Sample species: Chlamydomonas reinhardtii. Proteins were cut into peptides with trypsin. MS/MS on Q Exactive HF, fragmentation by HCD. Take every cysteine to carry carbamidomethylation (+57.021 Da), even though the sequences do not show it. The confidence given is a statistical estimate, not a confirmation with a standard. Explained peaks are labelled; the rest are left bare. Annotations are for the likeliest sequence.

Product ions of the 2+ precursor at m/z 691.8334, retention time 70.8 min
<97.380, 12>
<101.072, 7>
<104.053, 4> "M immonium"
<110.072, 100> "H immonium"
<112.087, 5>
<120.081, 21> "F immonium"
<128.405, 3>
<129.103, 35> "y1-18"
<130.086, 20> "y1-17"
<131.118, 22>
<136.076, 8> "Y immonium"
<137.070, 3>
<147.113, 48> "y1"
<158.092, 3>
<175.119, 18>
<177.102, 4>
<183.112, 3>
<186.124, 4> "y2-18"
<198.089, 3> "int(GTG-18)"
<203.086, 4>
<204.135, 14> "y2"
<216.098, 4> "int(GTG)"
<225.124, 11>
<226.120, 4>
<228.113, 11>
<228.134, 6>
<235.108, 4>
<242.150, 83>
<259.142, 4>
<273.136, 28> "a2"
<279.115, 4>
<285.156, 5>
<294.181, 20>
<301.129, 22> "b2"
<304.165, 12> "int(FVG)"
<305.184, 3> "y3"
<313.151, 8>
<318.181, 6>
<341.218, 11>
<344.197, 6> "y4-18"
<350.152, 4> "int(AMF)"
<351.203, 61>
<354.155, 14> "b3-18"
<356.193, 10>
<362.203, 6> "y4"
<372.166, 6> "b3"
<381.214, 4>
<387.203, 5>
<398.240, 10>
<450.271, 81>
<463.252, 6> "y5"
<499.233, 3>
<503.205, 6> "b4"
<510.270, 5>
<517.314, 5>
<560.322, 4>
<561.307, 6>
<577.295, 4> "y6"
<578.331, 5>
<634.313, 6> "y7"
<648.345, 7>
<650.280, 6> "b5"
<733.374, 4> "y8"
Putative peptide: HYAMFVGNTGTGK
Confidence in the match: 0.99
Competing matches: n/a
Precursor error: +5.3 ppm; Backbone bonds with an ion: 11 of 12; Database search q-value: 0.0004